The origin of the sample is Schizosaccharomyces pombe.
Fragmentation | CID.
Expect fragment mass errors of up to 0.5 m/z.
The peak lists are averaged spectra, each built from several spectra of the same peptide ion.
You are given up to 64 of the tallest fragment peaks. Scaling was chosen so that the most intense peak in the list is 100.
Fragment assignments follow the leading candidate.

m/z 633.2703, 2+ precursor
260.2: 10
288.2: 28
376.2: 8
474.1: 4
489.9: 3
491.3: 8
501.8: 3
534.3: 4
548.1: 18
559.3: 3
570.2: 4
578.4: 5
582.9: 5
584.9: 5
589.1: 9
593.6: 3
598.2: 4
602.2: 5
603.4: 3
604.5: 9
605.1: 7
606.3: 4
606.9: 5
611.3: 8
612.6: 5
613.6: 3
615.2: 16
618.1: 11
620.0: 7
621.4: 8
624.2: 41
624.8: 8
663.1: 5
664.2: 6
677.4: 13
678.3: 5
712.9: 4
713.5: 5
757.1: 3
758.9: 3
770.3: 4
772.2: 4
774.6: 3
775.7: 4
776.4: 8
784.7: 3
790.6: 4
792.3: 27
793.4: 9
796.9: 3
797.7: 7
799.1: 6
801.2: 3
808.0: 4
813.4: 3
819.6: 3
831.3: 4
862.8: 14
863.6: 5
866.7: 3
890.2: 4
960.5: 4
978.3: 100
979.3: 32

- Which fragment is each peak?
  y4+ at 376.2; y5+ at 491.3; y6+ at 677.4; y7+ at 792.3; y8+ at 978.3; b2+ at 288.2; b4+ at 589.1; y8-H2O+ at 960.5; a2+ at 260.2; precursor-H2O++ at 624.2; y6+ isotope at 678.3; y7+ isotope at 793.4; y8+ isotope at 979.3

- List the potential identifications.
  - TWWDWDGGSR (99%)

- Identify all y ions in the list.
  y4, y5, y6, y7 and y8.

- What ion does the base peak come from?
  The signal at m/z 978.3 is annotated y8+: the last 8 residues (WDWDGGSR), charge 1+.

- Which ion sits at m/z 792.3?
  The peak at m/z 792.3 belongs to y7+, i.e. the last 7 residues (DWDGGSR), charge 1+.